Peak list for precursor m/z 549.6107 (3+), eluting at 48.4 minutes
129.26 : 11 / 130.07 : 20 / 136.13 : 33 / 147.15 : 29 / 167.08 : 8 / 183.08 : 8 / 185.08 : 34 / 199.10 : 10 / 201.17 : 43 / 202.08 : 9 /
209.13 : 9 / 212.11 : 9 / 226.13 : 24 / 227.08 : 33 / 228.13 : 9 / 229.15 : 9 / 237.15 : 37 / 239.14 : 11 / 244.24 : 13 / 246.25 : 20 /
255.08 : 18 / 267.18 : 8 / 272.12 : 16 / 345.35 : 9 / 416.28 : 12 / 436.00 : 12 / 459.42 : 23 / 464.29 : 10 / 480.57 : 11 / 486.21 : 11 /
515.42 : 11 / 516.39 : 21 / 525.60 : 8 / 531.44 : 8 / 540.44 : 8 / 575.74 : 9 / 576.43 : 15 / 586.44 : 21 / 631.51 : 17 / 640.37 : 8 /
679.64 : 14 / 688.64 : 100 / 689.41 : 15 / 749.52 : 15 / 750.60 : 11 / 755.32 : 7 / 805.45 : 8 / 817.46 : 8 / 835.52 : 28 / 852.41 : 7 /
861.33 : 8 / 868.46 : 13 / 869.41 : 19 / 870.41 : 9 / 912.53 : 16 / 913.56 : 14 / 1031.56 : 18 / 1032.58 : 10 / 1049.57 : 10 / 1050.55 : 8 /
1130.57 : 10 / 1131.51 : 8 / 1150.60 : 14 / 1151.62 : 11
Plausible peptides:
1) [Acetyl]-DNPQTHYYAVAVVK, more likely than not
Peaks accounted for: a1 = 130.07 | immonium Y = 136.13 | y1 = 147.15 | b3 2+ = 185.08 | y2-NH3 = 229.15 | y2 = 246.25 | b2-NH3 = 255.08 | b2 = 272.12 | y3 = 345.35 | y4 = 416.28 | y5 = 515.42 | y9 2+ = 525.60 | b8 2+ = 531.44 | y10 2+ = 575.74 | y6 = 586.44 | y12 2+ = 688.64 | y7 = 749.52 | y8 = 912.53 | y9 = 1049.57 | y9 isotope = 1050.55 | y10 = 1150.60 | y10 isotope = 1151.62

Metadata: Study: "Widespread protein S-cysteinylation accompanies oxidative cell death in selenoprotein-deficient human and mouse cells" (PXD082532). The study covers Homo sapiens and Mus musculus. The sample: extract: in-gel tryptic digest. Enzyme: trypsin. Precursors were fragmented using HCD; instrument: Orbitrap Fusion Lumos. MS2 resolution: low (0.5 m/z tolerance).